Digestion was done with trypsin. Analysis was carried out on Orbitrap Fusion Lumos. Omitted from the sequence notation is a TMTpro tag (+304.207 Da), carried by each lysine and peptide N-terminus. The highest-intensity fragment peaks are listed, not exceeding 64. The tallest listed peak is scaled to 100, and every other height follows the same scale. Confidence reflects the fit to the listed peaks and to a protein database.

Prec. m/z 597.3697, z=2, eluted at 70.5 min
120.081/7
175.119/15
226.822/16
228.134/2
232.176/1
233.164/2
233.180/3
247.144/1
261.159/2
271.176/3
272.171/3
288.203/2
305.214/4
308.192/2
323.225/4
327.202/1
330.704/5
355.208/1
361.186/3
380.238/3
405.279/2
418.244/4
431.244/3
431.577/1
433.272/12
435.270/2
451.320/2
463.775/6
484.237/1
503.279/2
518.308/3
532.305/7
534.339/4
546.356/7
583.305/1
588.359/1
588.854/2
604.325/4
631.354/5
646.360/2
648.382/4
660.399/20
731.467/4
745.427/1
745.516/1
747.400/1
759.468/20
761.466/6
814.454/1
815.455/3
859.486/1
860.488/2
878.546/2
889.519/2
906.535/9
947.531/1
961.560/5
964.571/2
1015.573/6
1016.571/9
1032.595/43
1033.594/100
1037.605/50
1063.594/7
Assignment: QINVFLR
P(correct): 99%
Elemental formula: C49[13C]7H93N13[15N]2O13
Share of listed intensity explained: 30%
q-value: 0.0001
Measured neutral mass: 1192.725 Da
Residues the ladder does not order: none
What each peak is:
120.081 → immonium F
175.119 → y1
271.176 → y2-NH3
288.203 → y2
305.214 → tag ion
327.202 → int. INV
361.186 → int. NVF
405.279 → a1
418.244 → y3-NH3
433.272 → b1
435.270 → y3
534.339 → y4
546.356 → b2
588.359 → precursor-H2O++
588.854 → precursor-NH3++
631.354 → y5-NH3
648.382 → y5
660.399 → b3
731.467 → a4
759.468 → b4
761.466 → y6
878.546 → a5
906.535 → b5